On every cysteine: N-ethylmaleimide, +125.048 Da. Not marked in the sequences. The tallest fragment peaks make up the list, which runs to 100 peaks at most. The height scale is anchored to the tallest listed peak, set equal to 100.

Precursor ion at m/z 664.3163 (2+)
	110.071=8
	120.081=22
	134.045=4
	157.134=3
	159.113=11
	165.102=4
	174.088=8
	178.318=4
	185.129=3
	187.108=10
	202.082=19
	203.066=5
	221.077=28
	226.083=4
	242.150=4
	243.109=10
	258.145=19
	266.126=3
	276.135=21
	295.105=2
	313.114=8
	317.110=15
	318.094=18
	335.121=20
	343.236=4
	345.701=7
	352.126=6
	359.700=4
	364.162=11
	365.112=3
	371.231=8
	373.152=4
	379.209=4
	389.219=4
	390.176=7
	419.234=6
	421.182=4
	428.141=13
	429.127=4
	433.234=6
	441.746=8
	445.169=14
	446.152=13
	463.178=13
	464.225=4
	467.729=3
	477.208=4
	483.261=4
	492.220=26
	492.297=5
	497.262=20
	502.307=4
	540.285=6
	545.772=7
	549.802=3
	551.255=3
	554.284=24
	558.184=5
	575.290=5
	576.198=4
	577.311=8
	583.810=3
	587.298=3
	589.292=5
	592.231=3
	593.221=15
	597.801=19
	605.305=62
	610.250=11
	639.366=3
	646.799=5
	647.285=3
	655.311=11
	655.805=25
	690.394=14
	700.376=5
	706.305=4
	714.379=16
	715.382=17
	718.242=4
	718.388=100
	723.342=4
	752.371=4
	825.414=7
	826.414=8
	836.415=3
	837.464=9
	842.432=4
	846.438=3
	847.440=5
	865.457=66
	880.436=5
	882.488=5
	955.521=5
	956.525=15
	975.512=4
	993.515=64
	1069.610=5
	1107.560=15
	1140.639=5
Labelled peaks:
- b7, 718.39
- b8, 865.46
- b9, 993.52
- b6, 605.31
- y2, 221.08
- b5, 492.22
- parent-17^2, 655.81
- b10^2, 554.28
- imm F, 120.08
- FQ internal, 276.14
- y3, 335.12
- b9^2, 497.26
- b11^2, 597.80
- NS internal, 202.08
- y3-17, 318.09
- y5-17, 593.22
- b10, 1107.56
- y3-18, 317.11
- a7, 690.39
- y4-18, 445.17
- y4-17, 446.15
- y4, 463.18
- y5, 610.25
- b3, 364.16
- parent-18^2, 655.31
- QN internal, 243.11
- a8, 837.46
- a6, 577.31
- NS-28 internal, 174.09
- imm H, 110.07
- b10-17^2, 545.77
- FQN internal, 390.18
- b8^2, 433.23
- b7-18, 700.38
- b11-17^2, 589.29
- b8-18, 847.44
- y2-18, 203.07
- a5, 464.23
- b7^2, 359.70
- HGAL internal, 379.21
- y6-17, 706.31
- LFQ internal, 389.22
- GAL internal, 242.15
- y1, 134.05
- b4, 421.18
- LLFQ internal, 502.31
- b9-18, 975.51
- FQNS internal, 477.21
- AL internal, 185.13
- AL-28 internal, 157.13
- b6-18, 587.30
- y5-18, 592.23
- HGA internal, 266.13
- y7, 836.42
Putative IDs: {"PEHGALLFQNSD": "99%"}
Elemental formula: C58H86N16O20
Bond coverage: 9 of 11
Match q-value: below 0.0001

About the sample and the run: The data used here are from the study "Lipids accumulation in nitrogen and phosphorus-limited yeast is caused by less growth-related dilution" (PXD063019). The study covers Yarrowia lipolytica and Rhodotorula toruloides. Experimental condition: strain: IFO0880; material: cells; method: label-free data-dependent acquisition, Orbitrap Fusion Lumos. Digestion was done with trypsin. Fragmentation technique: HCD.